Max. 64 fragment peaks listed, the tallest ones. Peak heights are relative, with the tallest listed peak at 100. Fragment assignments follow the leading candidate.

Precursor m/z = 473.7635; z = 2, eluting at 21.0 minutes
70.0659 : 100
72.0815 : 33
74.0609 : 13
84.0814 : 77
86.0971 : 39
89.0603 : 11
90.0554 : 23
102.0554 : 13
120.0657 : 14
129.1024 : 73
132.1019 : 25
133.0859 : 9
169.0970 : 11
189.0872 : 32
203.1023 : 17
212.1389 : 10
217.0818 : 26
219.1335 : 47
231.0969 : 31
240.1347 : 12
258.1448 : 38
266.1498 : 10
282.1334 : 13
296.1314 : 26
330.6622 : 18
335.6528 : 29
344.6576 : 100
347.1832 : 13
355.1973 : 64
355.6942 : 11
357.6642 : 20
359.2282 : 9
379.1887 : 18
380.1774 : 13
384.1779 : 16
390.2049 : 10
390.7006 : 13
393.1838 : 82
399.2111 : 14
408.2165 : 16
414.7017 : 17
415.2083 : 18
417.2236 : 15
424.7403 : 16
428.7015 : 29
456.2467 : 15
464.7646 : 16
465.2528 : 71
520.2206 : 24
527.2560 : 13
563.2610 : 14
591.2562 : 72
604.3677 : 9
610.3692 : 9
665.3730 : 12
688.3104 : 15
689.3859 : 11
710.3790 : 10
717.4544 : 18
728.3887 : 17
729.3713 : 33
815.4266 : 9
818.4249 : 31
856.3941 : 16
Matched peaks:
immonium P: 70.0659
immonium T: 74.0609
immonium K-17: 84.0814
immonium L/I: 86.0971
immonium E: 102.0554
y1: 132.1019
y2: 219.1335
b2-18: 240.1347
b2: 258.1448
b7-18^2: 355.6942
b8-18^2: 399.2111
b8^2: 408.2165
b4-17: 456.2467
precursor-17^2: 465.2528
y7: 689.3859
b7-18: 710.3790
b7: 728.3887
b8: 815.4266
y8: 818.4249
Call: KEKSGPTSL
Match confidence: secure, 98%
PTMs: none; Chemical formula: C40H71N11O15; Explained intensity: 34%; Bond coverage: 4 of 8; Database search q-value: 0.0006; Protein match: Breast carcinoma-amplified sequence 1 (BCAS1, O75363); Location: 363-371
Apparently also in the isolation window: SEM[Oxidation]RAPPAA/2 at m/z 473.23, with y1 90.0554, b2 217.0818, y4 355.1973, b4 520.2206, b5 591.2562, b6 688.3104, y7 729.3713, b8 856.3941

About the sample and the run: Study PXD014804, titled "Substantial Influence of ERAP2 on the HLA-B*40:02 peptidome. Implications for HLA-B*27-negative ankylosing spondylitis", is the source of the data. Sample source (organism): Homo sapiens. The sample: strain: HMy2.C1R transfected with HLA-B*40:02; material: B lymphoblastoid cells; extract: HLA class I-bound peptides (W6/32 immunoaffinity, acid elution). The experiment did not involve protease digestion of the sample. How were the spectra acquired? On Q Exactive, using HCD.